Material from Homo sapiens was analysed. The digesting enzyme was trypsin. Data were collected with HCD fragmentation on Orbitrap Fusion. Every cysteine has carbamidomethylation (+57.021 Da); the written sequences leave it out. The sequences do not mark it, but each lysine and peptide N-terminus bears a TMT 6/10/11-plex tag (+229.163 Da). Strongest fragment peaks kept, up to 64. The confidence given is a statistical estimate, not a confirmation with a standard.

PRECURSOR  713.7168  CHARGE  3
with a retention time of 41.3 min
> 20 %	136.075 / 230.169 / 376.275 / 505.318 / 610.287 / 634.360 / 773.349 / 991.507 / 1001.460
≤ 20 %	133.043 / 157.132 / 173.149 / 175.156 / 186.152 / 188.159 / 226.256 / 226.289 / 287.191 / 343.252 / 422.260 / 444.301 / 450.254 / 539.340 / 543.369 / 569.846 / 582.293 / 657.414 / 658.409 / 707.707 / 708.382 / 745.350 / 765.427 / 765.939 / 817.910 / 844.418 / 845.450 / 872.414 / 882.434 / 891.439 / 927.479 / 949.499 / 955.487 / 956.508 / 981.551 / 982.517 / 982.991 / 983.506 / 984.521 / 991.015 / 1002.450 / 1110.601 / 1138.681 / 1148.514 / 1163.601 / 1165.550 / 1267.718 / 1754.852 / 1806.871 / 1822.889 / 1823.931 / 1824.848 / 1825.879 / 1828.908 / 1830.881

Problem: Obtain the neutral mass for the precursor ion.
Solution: Neutral mass: 2138.129 Da; formula: (m/z − 1.00728) × 3.

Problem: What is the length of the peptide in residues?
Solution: Length: 11 residues.

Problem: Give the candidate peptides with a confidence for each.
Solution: GYCYVEFKEEK
Confidence: 0.99

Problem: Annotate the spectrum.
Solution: 133.043 is imm. C(cam), 136.075 is imm. Y, 230.169 is intact tag, 287.191 is b1, 376.275 is y1, 422.260 is a2, 450.254 is b2, 505.318 is y2, 569.846 is y5 2+, 582.293 is a3, 610.287 is b3, 634.360 is y3, 707.707 is parent-H2O 3+, 745.350 is a4, 765.427 is y8 2+, 773.349 is b4, 817.910 is b9 2+, 844.418 is a5, 845.450 is y9 2+, 872.414 is b5, 882.434 is b10 2+, 1001.460 is b6, 1138.681 is y5, 1148.514 is b7, 1267.718 is y6

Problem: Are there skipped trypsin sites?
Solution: 1 skipped, after K8.

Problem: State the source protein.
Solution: Spliceosome associated factor 3, U4/U6 recycling protein (SART3, Q15020), residues 747 to 757.